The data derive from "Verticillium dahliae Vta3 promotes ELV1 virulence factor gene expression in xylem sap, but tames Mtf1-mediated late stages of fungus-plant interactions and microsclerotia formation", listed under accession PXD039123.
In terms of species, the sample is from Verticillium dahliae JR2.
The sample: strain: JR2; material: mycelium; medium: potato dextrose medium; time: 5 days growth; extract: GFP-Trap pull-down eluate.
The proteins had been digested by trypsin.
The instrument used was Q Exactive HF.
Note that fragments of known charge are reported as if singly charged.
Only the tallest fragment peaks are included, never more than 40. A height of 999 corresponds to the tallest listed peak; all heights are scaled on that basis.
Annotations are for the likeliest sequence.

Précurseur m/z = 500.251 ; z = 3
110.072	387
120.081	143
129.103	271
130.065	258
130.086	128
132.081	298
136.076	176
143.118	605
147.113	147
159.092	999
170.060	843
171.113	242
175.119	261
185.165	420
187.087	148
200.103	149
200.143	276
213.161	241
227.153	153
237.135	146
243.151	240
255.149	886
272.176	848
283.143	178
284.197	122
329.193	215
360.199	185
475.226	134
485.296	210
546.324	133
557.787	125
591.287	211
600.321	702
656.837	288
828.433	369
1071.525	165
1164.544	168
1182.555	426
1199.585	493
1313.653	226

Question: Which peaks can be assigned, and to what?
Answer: 175.119 = y1 +R | 272.176 = y2 +P | 329.193 = y3 +G | 485.296 = y4 +R | 243.151 = y4^2 | 600.321 = y5 +D | 828.433 = y7 +LD | 1071.525 = y9 +QD | 1199.585 = y10 +Q | 656.837 = y11^2 +L | 255.149 = y2-NH3 | 1182.555 = y10-NH3 | 591.287 = y10-H2O^2 | 159.092 = immonium W

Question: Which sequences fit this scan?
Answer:
  WLQQDLDDRGPR (confidence 99%)

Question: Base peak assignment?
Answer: The m/z 159.092 peak is immonium W, meaning the immonium ion of tryptophan.

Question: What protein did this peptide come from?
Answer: ABC transporter domain-containing protein (BJF96_g6199, A0AA45AKM2), residues 241 to 252; number of other genes with the same peptide: 1.